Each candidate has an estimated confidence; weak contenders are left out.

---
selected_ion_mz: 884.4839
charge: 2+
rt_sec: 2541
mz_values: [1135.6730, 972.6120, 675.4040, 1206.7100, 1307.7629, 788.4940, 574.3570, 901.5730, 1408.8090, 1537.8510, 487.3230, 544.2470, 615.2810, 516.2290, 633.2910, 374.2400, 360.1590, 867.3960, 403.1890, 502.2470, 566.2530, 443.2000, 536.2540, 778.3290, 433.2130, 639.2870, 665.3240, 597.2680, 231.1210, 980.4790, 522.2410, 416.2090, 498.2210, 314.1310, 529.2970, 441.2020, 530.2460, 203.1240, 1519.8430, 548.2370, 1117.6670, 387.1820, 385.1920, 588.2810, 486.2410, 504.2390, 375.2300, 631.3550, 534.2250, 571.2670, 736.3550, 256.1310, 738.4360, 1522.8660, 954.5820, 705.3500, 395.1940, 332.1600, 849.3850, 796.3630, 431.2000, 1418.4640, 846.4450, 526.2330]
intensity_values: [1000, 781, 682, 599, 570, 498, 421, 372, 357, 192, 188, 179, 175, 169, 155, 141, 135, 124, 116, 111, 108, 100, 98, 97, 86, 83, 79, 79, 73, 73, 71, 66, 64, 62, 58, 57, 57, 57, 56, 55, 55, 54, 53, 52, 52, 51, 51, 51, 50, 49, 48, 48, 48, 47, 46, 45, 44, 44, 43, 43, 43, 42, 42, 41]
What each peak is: {"374.24": "y3+ +NLK", "487.32": "y4+ +L", "574.36": "y5+ +S", "675.40": "y6+ +T", "788.49": "y7+ +L", "901.57": "y8+ +L", "972.61": "y9+ +A", "1135.67": "y10+ +Y", "1206.71": "y11+ +A", "1307.76": "y12+ +T", "1408.81": "y13+ +T", "1537.85": "y14+ +E", "360.16": "b3+ +MVE", "633.29": "b6+ +TTA", "796.36": "b7+ +Y", "867.40": "b8+ +A", "980.48": "b9+ +L", "1117.67": "y10-H2O+", "1519.84": "y14-H2O+", "443.20": "b4-H2O+", "544.25": "b5-H2O+", "615.28": "b6-H2O+", "849.39": "b8-H2O+", "203.12": "a2+"}
Possible sequences:
1. MVETTAYALLTSLNLK 99%
Modified residues: none
Molecular formula: C79H134N18O25S
Monoisotopic mass: 1766.9488 Da
Intensity explained: 73%
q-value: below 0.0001
Source protein: Complement C5 (C5, P01031)
Location: 1247-1262
Taxon: Homo sapiens

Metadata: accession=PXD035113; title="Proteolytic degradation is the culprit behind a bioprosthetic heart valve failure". Sampled organism(s): Homo sapiens. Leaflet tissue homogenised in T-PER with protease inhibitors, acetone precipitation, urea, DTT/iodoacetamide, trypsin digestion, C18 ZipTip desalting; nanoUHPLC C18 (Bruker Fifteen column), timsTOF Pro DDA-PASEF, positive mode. The sample was digested using trypsin.